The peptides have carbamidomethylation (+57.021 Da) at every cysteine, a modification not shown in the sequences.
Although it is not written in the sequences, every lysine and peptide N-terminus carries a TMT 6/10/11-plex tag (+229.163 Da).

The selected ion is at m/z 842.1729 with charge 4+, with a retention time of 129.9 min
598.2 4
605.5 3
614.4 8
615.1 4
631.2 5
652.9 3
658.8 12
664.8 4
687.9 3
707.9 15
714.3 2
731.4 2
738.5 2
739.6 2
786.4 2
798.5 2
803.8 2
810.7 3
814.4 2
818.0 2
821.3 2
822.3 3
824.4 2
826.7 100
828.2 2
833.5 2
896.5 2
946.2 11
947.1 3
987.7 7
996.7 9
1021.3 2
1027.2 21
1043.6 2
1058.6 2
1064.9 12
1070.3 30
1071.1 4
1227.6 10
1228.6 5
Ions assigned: y11 (1227.6), y11^2 (614.4), y12^2 (687.9), b10^2 (739.6), b13^2 (896.5), b14^2 (946.2), b15^2 (996.7), b16^2 (1070.3), b15-18^2 (987.7), y11 13C (1228.6)
Best candidate: NAGTNTDGCKEQGVTFPSGEAQEQLIR
How sure: probable
Competing matches: -
Elemental formula: C135[13C]8H231N39[15N]2O50S; Calculated monoisotopic mass: 3364.6723 Da; Error: -2.9 ppm; Cleavages seen: 5 of 26; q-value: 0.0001; Protein: Fatty acid synthase (Fasn, P12785); Protein positions: 248-274; Organism: Rattus norvegicus; Observed mass: 3364.662 Da; Peptide ends: one end was not made by the enzyme; Order taken from the database: N1-K10, E11-G13, P17-R27

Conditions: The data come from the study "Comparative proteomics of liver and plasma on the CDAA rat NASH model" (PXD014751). The sample derives from Rattus norvegicus. Protease: trypsin. Fragment spectra were generated by CID and measured on Orbitrap Fusion Lumos. MS2 resolution: low (0.5 m/z tolerance).